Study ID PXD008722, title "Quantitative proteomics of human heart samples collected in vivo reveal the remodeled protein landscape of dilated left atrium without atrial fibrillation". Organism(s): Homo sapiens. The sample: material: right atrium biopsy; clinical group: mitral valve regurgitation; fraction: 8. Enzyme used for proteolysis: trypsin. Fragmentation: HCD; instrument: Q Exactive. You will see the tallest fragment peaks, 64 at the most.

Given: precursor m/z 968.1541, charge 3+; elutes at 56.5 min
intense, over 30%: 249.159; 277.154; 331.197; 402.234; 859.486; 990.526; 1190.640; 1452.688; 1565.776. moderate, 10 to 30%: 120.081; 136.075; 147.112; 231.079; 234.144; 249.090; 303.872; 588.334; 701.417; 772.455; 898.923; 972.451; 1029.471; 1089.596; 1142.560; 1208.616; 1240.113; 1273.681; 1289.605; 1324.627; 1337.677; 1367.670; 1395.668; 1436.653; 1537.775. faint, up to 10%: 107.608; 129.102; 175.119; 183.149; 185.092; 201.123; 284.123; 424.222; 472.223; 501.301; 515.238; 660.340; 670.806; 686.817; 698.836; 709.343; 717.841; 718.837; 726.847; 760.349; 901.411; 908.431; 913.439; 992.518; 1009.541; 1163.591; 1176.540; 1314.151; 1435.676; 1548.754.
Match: IYFPIRDSW(+31.99)NAGIM(+15.99)TVMSALSVAPSK
Est. probability: 85%
Modified residues: dioxidation on W9 and oxidation on M14
Elemental formula: C130H204N32O39S2
Error: -0.0 ppm
Intensity explained: 82%
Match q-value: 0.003
Protein's organism: Homo sapiens
Measured neutral mass: 2901.440 Da
Residues the ladder does not order: I1-Y2, P4-S8, W9-N10
Labelled peaks: 147.112 y1, 234.144 y2, 331.197 y3, 402.234 y4, 501.301 y5, 588.334 y6, 701.417 y7, 772.455 y8, 859.486 y9, 990.526 y10, 1089.596 y11, 1190.640 y12, 1337.677 y13, 1240.113 y23^2+, 277.154 b2, 424.222 b3, 992.518 b8, 1324.627 b10, 1395.668 b11, 1452.688 b12, 726.847 b12^2+, 1565.776 b13, 129.102 y1-18, 1273.681 y13-64, 660.340 y13-18^2+, 717.841 b12-18^2+, 1548.754 b13-17, 898.923 b15-17^2+, 249.159 a2, 1367.670 a11, 1537.775 a13, 185.092 internal PS, 201.123 internal TV, 231.079 internal M(+15.99)T-18, 249.090 internal M(+15.99)T, 120.081 imm(F), 136.075 imm(Y)